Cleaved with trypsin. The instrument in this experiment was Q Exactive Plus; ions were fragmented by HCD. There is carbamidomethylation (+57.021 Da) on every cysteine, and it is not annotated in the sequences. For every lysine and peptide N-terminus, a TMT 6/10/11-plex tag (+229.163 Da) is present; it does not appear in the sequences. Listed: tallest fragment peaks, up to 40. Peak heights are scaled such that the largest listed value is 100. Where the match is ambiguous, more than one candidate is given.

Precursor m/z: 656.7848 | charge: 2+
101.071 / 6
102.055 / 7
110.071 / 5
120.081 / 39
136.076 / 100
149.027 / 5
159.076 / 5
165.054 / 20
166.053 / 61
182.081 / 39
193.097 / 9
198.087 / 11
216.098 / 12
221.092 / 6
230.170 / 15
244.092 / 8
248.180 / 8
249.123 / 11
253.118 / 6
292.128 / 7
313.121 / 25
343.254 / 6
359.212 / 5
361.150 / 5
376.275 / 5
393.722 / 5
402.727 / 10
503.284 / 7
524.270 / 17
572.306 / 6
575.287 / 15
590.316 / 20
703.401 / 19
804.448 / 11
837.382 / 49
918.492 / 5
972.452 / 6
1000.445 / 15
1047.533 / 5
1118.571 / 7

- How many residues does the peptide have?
  Its length is 8 residues.

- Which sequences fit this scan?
  ETDFDYFM(ox)
Confidence: near certain
Runners-up: none found

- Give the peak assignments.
  102.055 immonium E | 120.081 immonium F | 136.076 immonium Y | 166.053 y1 | 230.170 whole tag | 249.123 y2-CH4SO | 313.121 y2 | 359.212 b1 | 575.287 b3 | 837.382 b5 | 972.452 a6 | 1000.445 b6

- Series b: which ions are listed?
  b1, b3, b5 and b6.

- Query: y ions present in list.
  y1 and y2.